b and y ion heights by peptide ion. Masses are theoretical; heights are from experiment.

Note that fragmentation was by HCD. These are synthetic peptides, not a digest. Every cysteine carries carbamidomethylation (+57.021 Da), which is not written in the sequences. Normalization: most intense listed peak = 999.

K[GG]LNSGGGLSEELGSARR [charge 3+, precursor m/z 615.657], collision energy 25
  175.119=10 y(1)
  330.201=20 y(6)^2
  356.229=140 b(2)
  394.722=10 y(7)^2
  470.272=60 b(3)
  557.304=20 b(4)
  587.812=20 y(11)^2
  616.323=729 y(12)^2
  644.834=150 y(13)^2
  688.350=270 y(14)^2
  728.369=20 b(7)
  745.371=999 y(15)^2
  801.913=180 y(16)^2
  835.926=10 b(16)^2
  841.453=20 b(8)

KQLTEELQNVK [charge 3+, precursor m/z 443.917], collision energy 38
  147.113=999 y(1)
  246.181=542 y(2)
  257.161=500 b(2)
  301.187=86 y(5)^2
  360.224=956 y(3)
  370.245=528 b(3)
  488.283=814 y(4)
  600.335=443 b(5)
  601.367=856 y(5)
  729.378=371 b(6)
  730.409=400 y(6)
  859.452=57 y(7)

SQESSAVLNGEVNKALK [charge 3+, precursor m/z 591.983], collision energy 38
  147.113=300 y(1)
  216.098=999 b(2)
  260.197=140 y(2)
  331.234=210 y(3)
  345.140=150 b(3)
  429.756=30 y(8)^2
  432.173=30 b(4)
  459.329=170 y(4)
  486.777=100 y(9)^2
  543.319=120 y(10)^2
  573.372=290 y(5)
  590.242=30 b(6)
  592.854=70 y(11)^2
  672.440=260 y(6)
  801.483=70 y(7)
  858.504=519 y(8)
  972.547=639 y(9)
  1085.631=460 y(10)
  1184.700=100 y(11)
  1255.737=30 y(12)